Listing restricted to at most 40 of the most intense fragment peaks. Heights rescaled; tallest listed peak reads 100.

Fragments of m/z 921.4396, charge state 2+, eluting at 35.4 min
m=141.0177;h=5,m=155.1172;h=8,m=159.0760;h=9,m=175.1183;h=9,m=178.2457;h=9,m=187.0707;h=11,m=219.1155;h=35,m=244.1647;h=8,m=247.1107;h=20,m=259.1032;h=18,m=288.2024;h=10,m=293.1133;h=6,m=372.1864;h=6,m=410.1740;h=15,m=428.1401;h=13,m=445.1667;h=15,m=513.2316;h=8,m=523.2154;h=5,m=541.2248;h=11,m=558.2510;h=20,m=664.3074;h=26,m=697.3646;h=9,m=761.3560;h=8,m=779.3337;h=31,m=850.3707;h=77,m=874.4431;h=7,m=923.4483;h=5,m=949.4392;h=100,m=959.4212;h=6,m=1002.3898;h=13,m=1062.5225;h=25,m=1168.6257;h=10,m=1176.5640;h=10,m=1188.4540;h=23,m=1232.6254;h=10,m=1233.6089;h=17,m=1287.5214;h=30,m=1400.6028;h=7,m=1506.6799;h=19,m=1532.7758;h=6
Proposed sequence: M[Oxidation]VYEAGTSLLM[Oxidation]QQNPK
P(correct): 90%
Mass error: -2.9 ppm
Intensity explained: 18%
Cleavages seen: 6 of 15
Residues whose order the peaks leave open: M1-V2, E4-A5, G6-L9, M11-N14, P15-K16
Ion assignments:
m=141.0177;h=5 [n/a],m=155.1172;h=8 [n/a],m=159.0760;h=9 [n/a],m=175.1183;h=9 [n/a],m=178.2457;h=9 [n/a],m=187.0707;h=11 [n/a],m=219.1155;h=35 [a2],m=244.1647;h=8 [y2],m=247.1107;h=20 [b2],m=259.1032;h=18 [n/a],m=288.2024;h=10 [n/a],m=293.1133;h=6 [n/a],m=372.1864;h=6 [n/a],m=410.1740;h=15 [b3],m=428.1401;h=13 [n/a],m=445.1667;h=15 [n/a],m=513.2316;h=8 [n/a],m=523.2154;h=5 [n/a],m=541.2248;h=11 [n/a],m=558.2510;h=20 [n/a],m=664.3074;h=26 [n/a],m=697.3646;h=9 [y6-CH4SO],m=761.3560;h=8 [y6],m=779.3337;h=31 [n/a],m=850.3707;h=77 [n/a],m=874.4431;h=7 [y7],m=923.4483;h=5 [n/a],m=949.4392;h=100 [n/a],m=959.4212;h=6 [n/a],m=1002.3898;h=13 [n/a],m=1062.5225;h=25 [n/a],m=1168.6257;h=10 [y11-CH4SO],m=1176.5640;h=10 [n/a],m=1188.4540;h=23 [n/a],m=1232.6254;h=10 [y11],m=1233.6089;h=17 [n/a],m=1287.5214;h=30 [n/a],m=1400.6028;h=7 [n/a],m=1506.6799;h=19 [n/a],m=1532.7758;h=6 [n/a]

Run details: The sample was taken from Prevotella intermedia ATCC 25611 = DSM 20706. Experimental condition: strain: ATCC 25611. Proteolysis: trypsin. Acquisition instrument: Orbitrap Fusion Lumos.